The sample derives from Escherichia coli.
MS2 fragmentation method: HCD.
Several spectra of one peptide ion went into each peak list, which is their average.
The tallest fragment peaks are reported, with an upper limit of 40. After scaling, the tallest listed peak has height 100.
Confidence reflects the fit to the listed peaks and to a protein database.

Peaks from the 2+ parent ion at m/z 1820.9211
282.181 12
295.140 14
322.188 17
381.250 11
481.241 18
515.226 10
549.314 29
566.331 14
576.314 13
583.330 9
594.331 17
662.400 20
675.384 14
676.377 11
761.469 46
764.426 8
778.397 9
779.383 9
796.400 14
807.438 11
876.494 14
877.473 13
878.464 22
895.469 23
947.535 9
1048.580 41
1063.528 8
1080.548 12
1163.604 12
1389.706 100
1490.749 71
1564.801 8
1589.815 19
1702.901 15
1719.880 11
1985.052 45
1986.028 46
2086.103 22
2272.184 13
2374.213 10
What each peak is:
  322.188 y_2 +FR
  549.314 y_4 +NI
  662.400 y_5 +L
  761.469 y_6 +V
  876.494 y_7 +D
  947.535 y_8 +A
  1048.580 y_9 +T
  1163.604 y_10 +D
  1389.706 y_12 +PE
  1490.749 y_13 +T
  1589.815 y_14 +V
  1702.901 y_15 +L
  1985.052 y_18 +PNA
  2086.103 y_19 +T
  2272.184 y_21 +SV
  1719.880 y_33^2
  515.226 b_5
  796.400 b_8 +PAL
  895.469 b_9 +V
  1080.548 b_11 +NA
  778.397 b_8-H2O
  779.383 b_8-NH3
  1063.528 b_11-NH3
  282.181 PAL internal
  381.250 PALV internal
  481.241 PNTPA internal
  566.331 PALVNA internal
  594.331 PNTPAL internal
  1986.028 y_18+i
Assignment: AMPNTPALVNAGMTSVTPNALVTPEDTADVLNIFR (confidence 0.99)
PTMs: none
Bonds covered: 20 of 34
Residues the ladder does not order: A1-M2, P3-T5, P6-L8, N10-A11, G12-T14, S15-V16, P18-A20, P24-E25, N32-I33, F34-R35